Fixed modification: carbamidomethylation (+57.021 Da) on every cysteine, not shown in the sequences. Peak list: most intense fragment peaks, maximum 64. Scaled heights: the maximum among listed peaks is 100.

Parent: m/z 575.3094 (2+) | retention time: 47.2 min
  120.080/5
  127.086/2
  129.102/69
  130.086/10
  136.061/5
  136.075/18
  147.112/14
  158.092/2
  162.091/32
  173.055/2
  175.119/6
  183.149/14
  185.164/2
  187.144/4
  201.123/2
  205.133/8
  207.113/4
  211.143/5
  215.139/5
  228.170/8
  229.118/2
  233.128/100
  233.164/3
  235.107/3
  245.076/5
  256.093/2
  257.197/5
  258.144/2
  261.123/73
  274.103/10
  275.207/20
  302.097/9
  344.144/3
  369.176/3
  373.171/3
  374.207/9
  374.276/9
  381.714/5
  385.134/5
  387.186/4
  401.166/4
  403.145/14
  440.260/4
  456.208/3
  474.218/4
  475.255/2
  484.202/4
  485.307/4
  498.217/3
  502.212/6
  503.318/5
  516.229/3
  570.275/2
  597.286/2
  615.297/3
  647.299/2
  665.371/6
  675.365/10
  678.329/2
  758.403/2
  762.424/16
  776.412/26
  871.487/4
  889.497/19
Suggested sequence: [Delta:H(2)C(2)]-YALTGDEVKK (85%)
PTMs: an acetaldehyde adduct on the N-terminus
Calculated mass: 1148.6077 Da
Matched intensity: 78%
Bond coverage: 7 of 9
Measured neutral mass: 1148.604 Da
Stretches of unproven order: Y1-A2, G5-D6
Labelled peaks:
| m/z | ion |
|---|---|
| 147.112 | y1 |
| 275.207 | y2 |
| 374.276 | y3 |
| 503.318 | y4 |
| 675.365 | y6 |
| 776.412 | y7 |
| 889.497 | y8 |
| 261.123 | b2 |
| 374.207 | b3 |
| 475.255 | b4 |
| 647.299 | b6 |
| 129.102 | y1-H2O |
| 130.086 | y1-NH3 |
| 257.197 | y2-H2O |
| 485.307 | y4-H2O |
| 758.403 | y7-H2O |
| 871.487 | y8-H2O |
| 162.091 | a1 |
| 233.128 | a2 |
| 173.055 | int(GD) |
| 187.144 | int(LT-CO) |
| 201.123 | int(EV-CO) |
| 215.139 | int(LT) |
| 228.170 | int(VK) |
| 229.118 | int(EV) |
| 245.076 | int(DE) |
| 256.093 | int(TGD-H2O) |
| 274.103 | int(TGD) |
| 302.097 | int(GDE) |
| 344.144 | int(DEV) |
| 387.186 | int(LTGD) |
| 401.166 | int(GDEV) |
| 403.145 | int(TGDE) |
| 136.075 | immonium Y |

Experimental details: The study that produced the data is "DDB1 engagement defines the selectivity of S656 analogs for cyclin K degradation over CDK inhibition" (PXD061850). Sample origin: Homo sapiens. Sample conditions: strain: OCI-AML5; material: cells. The enzyme used for digestion was trypsin. The instrument in this experiment was Q Exactive HF; ions were fragmented by HCD.